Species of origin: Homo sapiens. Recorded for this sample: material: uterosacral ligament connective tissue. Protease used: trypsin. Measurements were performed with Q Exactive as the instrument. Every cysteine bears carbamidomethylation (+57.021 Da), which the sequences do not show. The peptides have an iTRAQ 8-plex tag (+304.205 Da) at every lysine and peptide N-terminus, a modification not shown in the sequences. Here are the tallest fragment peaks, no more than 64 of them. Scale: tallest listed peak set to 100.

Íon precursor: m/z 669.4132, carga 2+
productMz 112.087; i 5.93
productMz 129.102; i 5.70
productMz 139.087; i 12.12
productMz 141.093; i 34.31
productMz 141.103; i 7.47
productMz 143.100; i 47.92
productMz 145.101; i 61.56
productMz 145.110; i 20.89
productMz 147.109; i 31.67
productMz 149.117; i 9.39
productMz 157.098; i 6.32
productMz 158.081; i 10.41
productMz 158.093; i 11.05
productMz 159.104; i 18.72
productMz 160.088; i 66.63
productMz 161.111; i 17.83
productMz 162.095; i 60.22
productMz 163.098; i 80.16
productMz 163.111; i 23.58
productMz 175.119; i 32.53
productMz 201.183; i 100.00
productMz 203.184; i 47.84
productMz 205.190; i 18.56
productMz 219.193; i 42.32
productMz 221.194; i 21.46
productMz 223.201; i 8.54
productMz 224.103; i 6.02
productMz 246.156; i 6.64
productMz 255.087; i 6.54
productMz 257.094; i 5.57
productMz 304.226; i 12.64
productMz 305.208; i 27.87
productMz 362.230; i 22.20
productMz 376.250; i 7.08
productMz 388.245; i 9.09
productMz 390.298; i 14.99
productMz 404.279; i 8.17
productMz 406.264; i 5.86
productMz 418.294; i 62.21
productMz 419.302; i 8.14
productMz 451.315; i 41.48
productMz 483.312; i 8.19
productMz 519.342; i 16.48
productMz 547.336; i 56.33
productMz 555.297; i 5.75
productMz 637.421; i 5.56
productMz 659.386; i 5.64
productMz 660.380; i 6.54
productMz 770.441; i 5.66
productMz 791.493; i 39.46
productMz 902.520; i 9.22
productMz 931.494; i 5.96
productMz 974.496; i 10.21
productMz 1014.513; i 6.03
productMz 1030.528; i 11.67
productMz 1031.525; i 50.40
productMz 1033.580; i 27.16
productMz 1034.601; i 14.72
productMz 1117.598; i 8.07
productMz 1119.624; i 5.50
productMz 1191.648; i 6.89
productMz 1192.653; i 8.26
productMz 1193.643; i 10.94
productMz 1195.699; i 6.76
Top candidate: LQ(deam)PGSVK - 0.95
Modified residues: deamidation on Q2
Molecular formula: C46[13C]14H104N14[15N]2O17
Calculated mass: 1336.8176 Da
Error: -4.3 ppm
Cleavages seen: 4 of 6
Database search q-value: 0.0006
Neutral mass: 1336.812 Da
Ions assigned:
305.21,tag ion
390.30,a1
418.29,b1
451.32,y1
519.34,a2
547.34,b2
637.42,y3
791.49,y5
902.52,y6-18